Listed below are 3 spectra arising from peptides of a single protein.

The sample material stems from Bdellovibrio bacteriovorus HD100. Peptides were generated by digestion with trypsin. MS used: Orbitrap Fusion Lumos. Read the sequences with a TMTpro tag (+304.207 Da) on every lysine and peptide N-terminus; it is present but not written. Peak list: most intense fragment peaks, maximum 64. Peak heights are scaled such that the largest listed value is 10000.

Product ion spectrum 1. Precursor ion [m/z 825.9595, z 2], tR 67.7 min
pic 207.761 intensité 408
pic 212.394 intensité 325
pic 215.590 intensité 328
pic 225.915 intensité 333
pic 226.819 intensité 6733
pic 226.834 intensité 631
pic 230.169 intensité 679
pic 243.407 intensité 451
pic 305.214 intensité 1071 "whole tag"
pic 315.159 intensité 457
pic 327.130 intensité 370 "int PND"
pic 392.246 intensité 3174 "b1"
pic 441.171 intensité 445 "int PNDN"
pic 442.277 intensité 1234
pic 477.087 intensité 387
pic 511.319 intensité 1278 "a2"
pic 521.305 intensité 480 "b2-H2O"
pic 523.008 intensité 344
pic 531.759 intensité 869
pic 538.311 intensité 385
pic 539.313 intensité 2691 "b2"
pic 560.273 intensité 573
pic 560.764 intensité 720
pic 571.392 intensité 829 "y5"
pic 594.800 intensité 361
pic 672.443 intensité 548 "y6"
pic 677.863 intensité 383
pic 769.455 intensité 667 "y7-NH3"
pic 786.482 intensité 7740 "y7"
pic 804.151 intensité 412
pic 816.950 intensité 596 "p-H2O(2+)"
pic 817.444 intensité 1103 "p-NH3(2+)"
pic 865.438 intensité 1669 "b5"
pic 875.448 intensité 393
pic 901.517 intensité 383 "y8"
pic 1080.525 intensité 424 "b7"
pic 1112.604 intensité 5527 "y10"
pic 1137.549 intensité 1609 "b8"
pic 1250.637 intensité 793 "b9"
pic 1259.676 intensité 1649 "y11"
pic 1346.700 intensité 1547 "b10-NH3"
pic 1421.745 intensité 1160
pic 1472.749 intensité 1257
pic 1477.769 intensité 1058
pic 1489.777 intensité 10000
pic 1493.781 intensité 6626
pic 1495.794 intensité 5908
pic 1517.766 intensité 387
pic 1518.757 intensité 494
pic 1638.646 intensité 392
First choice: SFPNDNTGIILR
Estimated confidence: 99%

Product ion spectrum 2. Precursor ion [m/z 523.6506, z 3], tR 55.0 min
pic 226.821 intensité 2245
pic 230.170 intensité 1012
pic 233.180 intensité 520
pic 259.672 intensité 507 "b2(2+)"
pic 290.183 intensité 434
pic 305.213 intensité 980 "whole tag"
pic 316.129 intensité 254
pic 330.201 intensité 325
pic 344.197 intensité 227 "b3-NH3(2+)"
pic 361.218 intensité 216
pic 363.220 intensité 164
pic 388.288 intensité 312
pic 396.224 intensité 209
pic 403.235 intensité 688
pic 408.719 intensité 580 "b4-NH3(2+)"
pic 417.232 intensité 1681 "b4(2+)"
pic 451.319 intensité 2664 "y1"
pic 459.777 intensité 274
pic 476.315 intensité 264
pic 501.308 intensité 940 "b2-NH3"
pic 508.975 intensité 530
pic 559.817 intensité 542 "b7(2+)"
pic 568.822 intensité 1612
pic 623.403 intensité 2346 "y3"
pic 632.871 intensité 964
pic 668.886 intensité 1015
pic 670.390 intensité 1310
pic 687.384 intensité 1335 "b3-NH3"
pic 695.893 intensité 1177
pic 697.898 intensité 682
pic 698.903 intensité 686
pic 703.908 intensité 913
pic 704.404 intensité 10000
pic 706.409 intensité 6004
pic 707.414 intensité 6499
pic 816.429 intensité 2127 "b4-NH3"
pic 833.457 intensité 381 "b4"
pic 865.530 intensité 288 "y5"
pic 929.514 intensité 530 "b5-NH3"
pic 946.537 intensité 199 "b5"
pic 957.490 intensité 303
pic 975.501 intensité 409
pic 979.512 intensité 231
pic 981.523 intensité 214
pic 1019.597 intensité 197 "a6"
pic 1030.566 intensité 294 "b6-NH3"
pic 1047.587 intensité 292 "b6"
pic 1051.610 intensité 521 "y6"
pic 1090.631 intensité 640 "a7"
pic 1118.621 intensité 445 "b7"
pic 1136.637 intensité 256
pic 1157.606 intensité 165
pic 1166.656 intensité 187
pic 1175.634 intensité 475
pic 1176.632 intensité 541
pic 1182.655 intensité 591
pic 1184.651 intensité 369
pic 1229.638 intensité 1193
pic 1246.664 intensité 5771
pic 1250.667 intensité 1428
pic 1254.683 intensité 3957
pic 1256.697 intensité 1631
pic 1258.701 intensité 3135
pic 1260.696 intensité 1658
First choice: GRWEITAK
Estimated confidence: 99%

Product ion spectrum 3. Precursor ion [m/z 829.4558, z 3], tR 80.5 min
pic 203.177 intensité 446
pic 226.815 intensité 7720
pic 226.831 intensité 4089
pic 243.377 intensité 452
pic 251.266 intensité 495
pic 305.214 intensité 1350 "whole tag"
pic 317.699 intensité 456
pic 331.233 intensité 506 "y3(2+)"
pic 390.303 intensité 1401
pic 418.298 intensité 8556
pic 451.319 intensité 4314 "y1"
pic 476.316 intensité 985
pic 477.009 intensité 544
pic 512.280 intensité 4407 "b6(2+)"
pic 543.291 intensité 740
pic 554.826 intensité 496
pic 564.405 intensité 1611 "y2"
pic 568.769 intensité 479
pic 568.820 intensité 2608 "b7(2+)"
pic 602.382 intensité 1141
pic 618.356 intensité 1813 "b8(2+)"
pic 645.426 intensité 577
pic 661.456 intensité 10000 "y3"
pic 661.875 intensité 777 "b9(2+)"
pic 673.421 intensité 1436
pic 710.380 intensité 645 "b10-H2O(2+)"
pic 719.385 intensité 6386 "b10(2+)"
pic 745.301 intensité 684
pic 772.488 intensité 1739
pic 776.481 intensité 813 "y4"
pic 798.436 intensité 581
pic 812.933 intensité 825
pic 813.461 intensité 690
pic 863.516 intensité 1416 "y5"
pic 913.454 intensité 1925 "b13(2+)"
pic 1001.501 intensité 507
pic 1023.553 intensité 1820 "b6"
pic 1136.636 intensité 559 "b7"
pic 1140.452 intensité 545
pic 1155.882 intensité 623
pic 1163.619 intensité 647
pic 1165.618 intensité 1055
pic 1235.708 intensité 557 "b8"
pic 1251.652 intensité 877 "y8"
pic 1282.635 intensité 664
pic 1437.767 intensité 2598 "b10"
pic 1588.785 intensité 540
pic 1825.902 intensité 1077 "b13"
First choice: RLYGNDLVSDWSDPLK
Estimated confidence: 99%

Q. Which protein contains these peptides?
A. FecR protein domain-containing protein (Bd3031, Q6MIW4).

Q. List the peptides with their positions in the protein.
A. SFPNDNTGIILR (127-138), RLYGNDLVSDWSDPLK (387-402), GRWEITAK (637-644).

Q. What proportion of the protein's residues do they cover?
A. They account for 36 of the protein's 1000 residues (4%).